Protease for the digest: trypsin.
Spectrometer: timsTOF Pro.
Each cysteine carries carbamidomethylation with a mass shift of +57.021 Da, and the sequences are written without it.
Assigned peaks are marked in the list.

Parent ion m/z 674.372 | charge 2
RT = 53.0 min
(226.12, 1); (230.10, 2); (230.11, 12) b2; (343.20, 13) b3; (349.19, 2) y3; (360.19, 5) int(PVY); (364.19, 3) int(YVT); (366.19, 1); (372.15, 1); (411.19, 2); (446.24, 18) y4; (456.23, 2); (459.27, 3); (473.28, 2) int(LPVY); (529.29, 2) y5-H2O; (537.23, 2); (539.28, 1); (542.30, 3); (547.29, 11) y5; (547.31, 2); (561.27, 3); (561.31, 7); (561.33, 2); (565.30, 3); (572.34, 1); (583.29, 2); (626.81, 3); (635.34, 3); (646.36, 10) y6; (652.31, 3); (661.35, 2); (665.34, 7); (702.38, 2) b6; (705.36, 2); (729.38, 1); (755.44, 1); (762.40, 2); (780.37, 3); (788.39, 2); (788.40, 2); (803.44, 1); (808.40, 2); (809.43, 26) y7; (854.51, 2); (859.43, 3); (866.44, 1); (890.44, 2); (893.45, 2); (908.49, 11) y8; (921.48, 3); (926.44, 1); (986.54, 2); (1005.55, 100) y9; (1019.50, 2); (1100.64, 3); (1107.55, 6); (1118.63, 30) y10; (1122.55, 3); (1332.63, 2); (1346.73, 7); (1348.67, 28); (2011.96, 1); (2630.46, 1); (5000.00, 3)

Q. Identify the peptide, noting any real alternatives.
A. TQLPVYVTPMAK - 0.99

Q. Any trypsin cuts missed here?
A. No missed cleavages.

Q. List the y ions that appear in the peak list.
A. y3, y4, y5, y6, y7, y8, y9 and y10.

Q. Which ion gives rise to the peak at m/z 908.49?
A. At m/z 908.49 the ion is y8, which denotes the last 8 residues (VYVTPMAK), charge 1+.

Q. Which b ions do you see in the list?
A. b2, b3 and b6.